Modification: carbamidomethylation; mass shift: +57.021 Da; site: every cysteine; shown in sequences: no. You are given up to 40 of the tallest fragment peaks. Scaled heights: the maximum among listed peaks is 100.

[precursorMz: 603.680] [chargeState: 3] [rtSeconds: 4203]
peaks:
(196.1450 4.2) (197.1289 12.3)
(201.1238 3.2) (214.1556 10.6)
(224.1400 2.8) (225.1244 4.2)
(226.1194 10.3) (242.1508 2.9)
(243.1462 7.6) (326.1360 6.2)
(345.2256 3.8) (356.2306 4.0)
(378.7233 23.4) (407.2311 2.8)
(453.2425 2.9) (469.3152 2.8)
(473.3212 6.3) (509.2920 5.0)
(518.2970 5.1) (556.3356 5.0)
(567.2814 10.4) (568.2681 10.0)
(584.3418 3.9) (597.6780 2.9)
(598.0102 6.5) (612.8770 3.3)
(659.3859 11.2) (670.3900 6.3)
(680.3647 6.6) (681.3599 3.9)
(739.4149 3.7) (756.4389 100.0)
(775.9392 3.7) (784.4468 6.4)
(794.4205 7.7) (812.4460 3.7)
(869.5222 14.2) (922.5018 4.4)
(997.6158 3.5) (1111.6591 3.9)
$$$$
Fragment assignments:
756.4389 y7
378.7233 y7(2+)
869.5222 y8
659.3859 y6
214.1556 a2
567.2814 b5-H2O
568.2681 b5-NH3
243.1462 internal NK
680.3647 b6-H2O
598.0102 precursor-NH3(3+)
784.4468 y14(2+)
473.3212 y4
670.3900 y12(2+)
518.2970 b9-H2O(2+)
556.3356 y10(2+)
922.5018 b8-H2O
225.1244 b2-NH3
356.2306 internal INK
1111.6591 y10
345.2256 y3
775.9392 y14-NH3(2+)
739.4149 y7-NH3
997.6158 y9
612.8770 y11(2+)
242.1508 b2
597.6780 precursor-H2O(3+)
469.3152 internal INKL
224.1400 b2-H2O
Hits:
1. QLS[+27.9949]LDINKLPGEKLGR, probability 90%
PTMs: formylation on S3 | Formula: C79H137N23O25 | Explained intensity: 81% | Bonds covered: 10 of 15 | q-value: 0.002 | Observed mass: 1808.018 Da

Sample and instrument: This one is from Homo sapiens. The sample: strain: HEK293T; material: Myc-BRD4 immunoprecipitate gel band; genotype: overexpression of Myc-BRD4. Digestion protease: trypsin. Instrument used: Orbitrap Fusion Lumos. Fragmentation used: HCD.